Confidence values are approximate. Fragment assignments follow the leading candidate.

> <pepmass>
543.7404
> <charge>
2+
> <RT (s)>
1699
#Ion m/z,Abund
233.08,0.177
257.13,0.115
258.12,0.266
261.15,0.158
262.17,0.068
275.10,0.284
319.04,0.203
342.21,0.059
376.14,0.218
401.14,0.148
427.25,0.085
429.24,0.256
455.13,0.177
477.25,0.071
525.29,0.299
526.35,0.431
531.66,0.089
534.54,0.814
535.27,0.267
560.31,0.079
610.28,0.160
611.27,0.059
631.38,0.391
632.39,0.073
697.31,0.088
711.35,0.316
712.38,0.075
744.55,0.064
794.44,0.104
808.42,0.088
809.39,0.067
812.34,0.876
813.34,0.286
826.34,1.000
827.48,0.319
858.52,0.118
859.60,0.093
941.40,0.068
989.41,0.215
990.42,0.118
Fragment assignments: y2 at 275.10; y5 at 610.28; y6 at 711.35; y7 at 826.34; y8 at 989.41; b2 at 261.15; b3 at 376.14; b4 at 477.25; b6 at 697.31; b7 at 812.34; y2-H2O at 257.13; y2-NH3 at 258.12; y7-H2O at 808.42; a2 at 233.08; prec-H2O++ at 534.54; y5 M+1 at 611.27; y6 M+1 at 712.38; b7 M+1 at 813.34; y7 M+1 at 827.48; y8 M+1 at 990.42
Leading candidate: PYDTGYDQK
Match probability: 0.99
Formula: C48H67N11O18
Calculated monoisotopic mass: 1085.4666 Da
Mass error: -0.3 ppm
Bond coverage: 6 of 8
Protein match: Oxaloacetate decarboxylase, alpha subunit (SAMN02745229_02299, A0A1M5ZJA4)
Position in protein: 258-266
Taxon: Butyrivibrio fibrisolvens
Neutral mass: 1085.466 Da
Termini: one end was not made by the enzyme

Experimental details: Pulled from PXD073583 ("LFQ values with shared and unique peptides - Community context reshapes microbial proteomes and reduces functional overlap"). Cell pellets sonicated, proteins separated by SDS-PAGE with in-gel digestion, or S-Trap plus basic pH reversed-phase fractionation for pairwise pellets; supernatants enriched with StrataClean beads then gel. C18 nanoLC, CID data-dependent MS/MS on LTQ Orbitrap, Velos Pro or Elite. Conditions of this sample: medium: YCFA medium. Peptides were produced with trypsin as the protease. Fragmentation type: CID. MS2 resolution: low (0.5 m/z tolerance).